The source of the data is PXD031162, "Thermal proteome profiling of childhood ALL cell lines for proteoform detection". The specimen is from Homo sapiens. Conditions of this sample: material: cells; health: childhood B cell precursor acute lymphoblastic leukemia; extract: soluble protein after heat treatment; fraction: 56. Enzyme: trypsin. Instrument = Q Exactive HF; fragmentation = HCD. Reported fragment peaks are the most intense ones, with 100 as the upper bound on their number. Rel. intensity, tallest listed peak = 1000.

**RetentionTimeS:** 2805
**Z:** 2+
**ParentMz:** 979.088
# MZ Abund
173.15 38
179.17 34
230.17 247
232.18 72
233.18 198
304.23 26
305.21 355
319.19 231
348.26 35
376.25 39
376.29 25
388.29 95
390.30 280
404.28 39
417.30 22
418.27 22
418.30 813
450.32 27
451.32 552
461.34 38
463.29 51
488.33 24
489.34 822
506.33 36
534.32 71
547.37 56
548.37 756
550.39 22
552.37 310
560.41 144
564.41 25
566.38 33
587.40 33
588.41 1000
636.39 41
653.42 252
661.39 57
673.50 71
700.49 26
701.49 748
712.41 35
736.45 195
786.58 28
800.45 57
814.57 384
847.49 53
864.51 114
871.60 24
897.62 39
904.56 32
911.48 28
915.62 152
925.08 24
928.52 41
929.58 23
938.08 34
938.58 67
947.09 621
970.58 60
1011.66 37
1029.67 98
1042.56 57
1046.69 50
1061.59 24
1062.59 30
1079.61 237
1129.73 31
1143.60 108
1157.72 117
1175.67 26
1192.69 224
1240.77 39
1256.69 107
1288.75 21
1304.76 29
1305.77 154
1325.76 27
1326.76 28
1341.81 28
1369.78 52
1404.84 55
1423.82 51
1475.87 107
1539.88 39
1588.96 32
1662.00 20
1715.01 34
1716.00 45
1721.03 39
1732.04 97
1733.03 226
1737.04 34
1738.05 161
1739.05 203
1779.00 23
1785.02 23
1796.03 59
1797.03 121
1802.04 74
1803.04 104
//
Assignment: (tmtpro)-LAVILTNQM(ox)TTK(tmtpro)
Est. probability: 99%
Cleavages seen: 11 of 11
Organism: Homo sapiens
Fragment assignments:
m/z 451.32: y1+
m/z 552.37: y2+
m/z 653.42: y3+
m/z 800.45: y4+
m/z 928.52: y5+
m/z 1042.56: y6+
m/z 1143.60: y7+
m/z 1256.69: y8+
m/z 1369.78: y9+
m/z 1539.88: y11+
m/z 418.30: b1+
m/z 489.34: b2+
m/z 588.41: b3+
m/z 701.49: b4+
m/z 814.57: b5+
m/z 915.62: b6+
m/z 1029.67: b7+
m/z 1157.72: b8+
m/z 1304.76: b9+
m/z 636.39: y3-NH3+
m/z 736.45: y4-CH4SO+
m/z 864.51: y5-CH4SO+
m/z 911.48: y5-NH3+
m/z 1079.61: y7-CH4SO+
m/z 1192.69: y8-CH4SO+
m/z 1305.77: y9-CH4SO+
m/z 1404.84: y10-CH4SO+
m/z 1475.87: y11-CH4SO+
m/z 897.62: b6-H2O+
m/z 1011.66: b7-H2O+
m/z 1240.77: b9-CH4SO+
m/z 1341.81: b10-CH4SO+
m/z 390.30: a1+
m/z 461.34: a2+
m/z 560.41: a3+
m/z 673.50: a4+
m/z 786.58: a5+
m/z 1129.73: a8+
m/z 947.09: prec-CH4SO++
m/z 970.58: prec-NH3++
m/z 305.21: whole tag